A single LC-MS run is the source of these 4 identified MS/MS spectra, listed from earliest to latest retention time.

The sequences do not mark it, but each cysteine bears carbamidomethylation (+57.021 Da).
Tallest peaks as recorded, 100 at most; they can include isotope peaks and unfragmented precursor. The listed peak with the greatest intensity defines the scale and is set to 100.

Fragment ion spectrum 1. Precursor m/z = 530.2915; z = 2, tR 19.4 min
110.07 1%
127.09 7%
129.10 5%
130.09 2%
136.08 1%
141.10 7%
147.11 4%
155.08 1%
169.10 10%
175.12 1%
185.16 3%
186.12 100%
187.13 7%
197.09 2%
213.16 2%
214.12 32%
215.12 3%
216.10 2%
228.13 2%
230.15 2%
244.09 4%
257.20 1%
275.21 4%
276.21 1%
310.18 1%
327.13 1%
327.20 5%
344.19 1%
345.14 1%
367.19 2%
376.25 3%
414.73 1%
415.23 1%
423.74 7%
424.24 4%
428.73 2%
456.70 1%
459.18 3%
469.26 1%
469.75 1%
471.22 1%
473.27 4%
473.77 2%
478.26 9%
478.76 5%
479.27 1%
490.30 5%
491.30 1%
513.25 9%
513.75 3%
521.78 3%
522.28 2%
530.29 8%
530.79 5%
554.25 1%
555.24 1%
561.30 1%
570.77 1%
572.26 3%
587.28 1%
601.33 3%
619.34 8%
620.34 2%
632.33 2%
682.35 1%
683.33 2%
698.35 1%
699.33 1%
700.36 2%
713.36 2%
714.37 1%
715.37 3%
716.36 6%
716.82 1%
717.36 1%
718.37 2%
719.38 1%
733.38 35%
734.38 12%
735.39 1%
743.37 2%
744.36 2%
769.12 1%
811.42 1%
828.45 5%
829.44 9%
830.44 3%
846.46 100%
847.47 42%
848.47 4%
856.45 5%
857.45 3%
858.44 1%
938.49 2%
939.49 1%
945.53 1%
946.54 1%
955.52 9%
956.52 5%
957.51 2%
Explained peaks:
| m/z | ion |
|---|---|
| 147.11 | y1 +K |
| 275.21 | y2 +K |
| 376.25 | y3 +T |
| 490.30 | y4 +N |
| 619.34 | y5 +E |
| 310.18 | y5++ |
| 733.38 | y6 +N |
| 367.19 | y6++ |
| 846.46 | y7 +L |
| 423.74 | y7++ |
| 945.53 | y8 +V |
| 473.27 | y8++ |
| 214.12 | b2 +NV |
| 327.20 | b3 +L |
| 129.10 | y1-H2O |
| 130.09 | y1-NH3 |
| 257.20 | y2-H2O |
| 601.33 | y5-H2O |
| 715.37 | y6-H2O |
| 716.36 | y6-NH3 |
| 828.45 | y7-H2O |
| 829.44 | y7-NH3 |
| 414.73 | y7-H2O++ |
| 415.23 | y7-NH3++ |
| 197.09 | b2-NH3 |
| 186.12 | a2 |
| 521.78 | parent-NH3++ |
| 530.29 | parent++ |
| 185.16 | int VL-CO |
| 213.16 | int VL |
| 216.10 | int NT |
| 228.13 | int LN |
| 230.15 | int TK |
| 244.09 | int NE |
| 327.13 | int ENT-H2O |
| 344.19 | int NTK |
| 345.14 | int ENT |
| 459.18 | int NENT |
| 471.22 | int LNEN |
| 187.13 | a2 isotope |
| 215.12 | b2 isotope |
| 276.21 | y2 isotope |
| 424.24 | y7++ isotope |
| 473.77 | y8++ isotope |
| 491.30 | y4 isotope |
| 522.28 | parent-NH3++ isotope |
| 530.79 | parent++ isotope |
| 620.34 | y5 isotope |
| 717.36 | y6-NH3 isotope |
| 734.38 | y6 isotope |
| 735.39 | y6 2nd isotope |
| 830.44 | y7-NH3 isotope |
| 847.47 | y7 isotope |
| 848.47 | y7 2nd isotope |
| 946.54 | y8 isotope |
First choice: NVLNENTKK, secure, 99%

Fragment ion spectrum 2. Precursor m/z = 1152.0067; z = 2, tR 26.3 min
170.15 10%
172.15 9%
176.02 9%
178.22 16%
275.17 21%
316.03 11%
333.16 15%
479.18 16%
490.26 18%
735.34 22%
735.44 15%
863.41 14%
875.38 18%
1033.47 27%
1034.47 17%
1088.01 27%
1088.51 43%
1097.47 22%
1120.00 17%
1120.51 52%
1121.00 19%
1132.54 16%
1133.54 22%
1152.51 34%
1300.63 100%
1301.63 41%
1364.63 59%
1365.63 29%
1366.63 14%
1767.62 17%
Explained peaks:
| m/z | ion |
|---|---|
| 275.17 | y3 +GAK |
| 490.26 | y5 +SQ |
| 735.34 | y7 +MN |
| 863.41 | y8 +Q |
| 1097.47 | y10 +SM(+15.99) |
| 1364.63 | y13 +PAV |
| 479.18 | b4 |
| 1033.47 | y10-CH4SO |
| 1132.54 | y11-CH4SO |
| 1300.63 | y13-CH4SO |
| 875.38 | b8-CH4SO |
| 1120.00 | parent-CH4SO++ |
| 333.16 | int M(+15.99)GK |
| 1034.47 | y10-CH4SO isotope |
| 1301.63 | y13-CH4SO isotope |
| 1365.63 | y13 isotope |
| 1366.63 | y13 2nd isotope |
First choice: DTFDQM(+15.99)GKPAVSM(+15.99)QMNSQGAK, probable, 90%

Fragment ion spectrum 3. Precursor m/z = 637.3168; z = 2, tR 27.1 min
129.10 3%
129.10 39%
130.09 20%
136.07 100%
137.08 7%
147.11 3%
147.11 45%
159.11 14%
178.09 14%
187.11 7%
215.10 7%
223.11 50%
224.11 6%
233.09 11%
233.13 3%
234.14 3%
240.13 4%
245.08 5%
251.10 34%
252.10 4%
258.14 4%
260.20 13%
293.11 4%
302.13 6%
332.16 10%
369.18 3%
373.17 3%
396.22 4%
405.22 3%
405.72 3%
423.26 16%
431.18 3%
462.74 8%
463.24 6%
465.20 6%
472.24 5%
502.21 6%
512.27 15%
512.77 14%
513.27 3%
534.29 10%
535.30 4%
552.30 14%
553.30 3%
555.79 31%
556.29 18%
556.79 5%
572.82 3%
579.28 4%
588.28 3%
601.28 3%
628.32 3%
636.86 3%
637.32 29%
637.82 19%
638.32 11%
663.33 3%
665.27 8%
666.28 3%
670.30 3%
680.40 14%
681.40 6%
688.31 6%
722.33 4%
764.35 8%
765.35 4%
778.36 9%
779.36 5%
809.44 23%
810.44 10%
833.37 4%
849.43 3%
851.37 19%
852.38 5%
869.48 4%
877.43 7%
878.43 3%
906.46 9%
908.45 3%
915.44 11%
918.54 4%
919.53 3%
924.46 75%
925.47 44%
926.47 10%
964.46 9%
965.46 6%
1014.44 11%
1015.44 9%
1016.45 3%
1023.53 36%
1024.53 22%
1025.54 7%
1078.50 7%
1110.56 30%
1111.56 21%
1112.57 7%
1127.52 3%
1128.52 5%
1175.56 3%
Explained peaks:
| m/z | ion |
|---|---|
| 147.11 | y1 +K |
| 260.20 | y2 +I |
| 423.26 | y3 +Y |
| 552.30 | y4 +E |
| 680.40 | y5 +K |
| 809.44 | y6 +E |
| 405.22 | y6++ |
| 924.46 | y7 +D |
| 462.74 | y7++ |
| 1023.53 | y8 +V |
| 512.27 | y8++ |
| 1110.56 | y9 +S |
| 555.79 | y9++ |
| 251.10 | b2 +YS |
| 465.20 | b4 +VD |
| 722.33 | b6 +EK |
| 851.37 | b7 +E |
| 1014.44 | b8 +Y |
| 1127.52 | b9 +I |
| 129.10 | y1-H2O |
| 130.09 | y1-NH3 |
| 534.29 | y4-H2O |
| 396.22 | y6-H2O++ |
| 906.46 | y7-H2O |
| 233.09 | b2-H2O |
| 332.16 | b3-H2O |
| 833.37 | b7-H2O |
| 223.11 | a2 |
| 637.32 | parent++ |
| 159.11 | int SV-CO |
| 187.11 | int SV |
| 215.10 | int VD |
| 240.13 | int EK-H2O |
| 245.08 | int DE |
| 258.14 | int EK |
| 293.11 | int EY |
| 302.13 | int SVD |
| 373.17 | int DEK |
| 431.18 | int SVDE |
| 472.24 | int VDEK |
| 502.21 | int DEKE |
| 136.07 | immonium Y |
| 137.08 | immonium Y isotope |
| 224.11 | a2 isotope |
| 252.10 | b2 isotope |
| 405.72 | y6++ isotope |
| 463.24 | y7++ isotope |
| 512.77 | y8++ isotope |
| 513.27 | y8++ 2nd isotope |
| 535.30 | y4-H2O isotope |
| 553.30 | y4 isotope |
| 556.29 | y9++ isotope |
| 556.79 | y9++ 2nd isotope |
| 637.82 | parent++ isotope |
| 638.32 | parent++ 2nd isotope |
| 681.40 | y5 isotope |
| 810.44 | y6 isotope |
| 852.38 | b7 isotope |
| 925.47 | y7 isotope |
| 926.47 | y7 2nd isotope |
| 1015.44 | b8 isotope |
| 1016.45 | b8 2nd isotope |
| 1024.53 | y8 isotope |
| 1025.54 | y8 2nd isotope |
| 1111.56 | y9 isotope |
| 1112.57 | y9 2nd isotope |
First choice: YSVDEKEYIK, secure, 99%
Likely co-fragmented peptide: VPYSTATGYTSK/2 at m/z 637.81, with y2 234.14, y9 915.44, y10 1078.50, b11 1128.52, y11 1175.56

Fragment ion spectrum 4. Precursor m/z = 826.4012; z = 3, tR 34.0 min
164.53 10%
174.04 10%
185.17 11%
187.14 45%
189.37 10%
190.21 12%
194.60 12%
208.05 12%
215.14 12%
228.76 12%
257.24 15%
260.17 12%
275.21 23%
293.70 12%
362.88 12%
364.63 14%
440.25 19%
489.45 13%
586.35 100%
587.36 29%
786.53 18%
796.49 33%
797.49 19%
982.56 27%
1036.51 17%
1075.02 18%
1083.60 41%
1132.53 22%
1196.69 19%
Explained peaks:
| m/z | ion |
|---|---|
| 275.21 | y2 +KK |
| 586.35 | y5 +PVD |
| 796.49 | y7 +PI |
| 982.56 | y9 +GE |
| 1083.60 | y10 +T |
| 1196.69 | y11 +I |
| 215.14 | b2 +IT |
| 187.14 | a2 |
| 440.25 | int PVDK |
| 587.36 | y5 isotope |
| 797.49 | y7 isotope |
First choice: ITDGESTVDESM(+15.99)ITGEPIPVDKK, probable, 90%

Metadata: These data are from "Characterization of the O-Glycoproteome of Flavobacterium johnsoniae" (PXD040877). organism=Flavobacterium johnsoniae UW101. Sample details: strain: UW101; extract: SDS-PAGE gel bands, trypsin digest. Peptides were generated by digestion with trypsin. The instrument in this experiment was Orbitrap Fusion Lumos.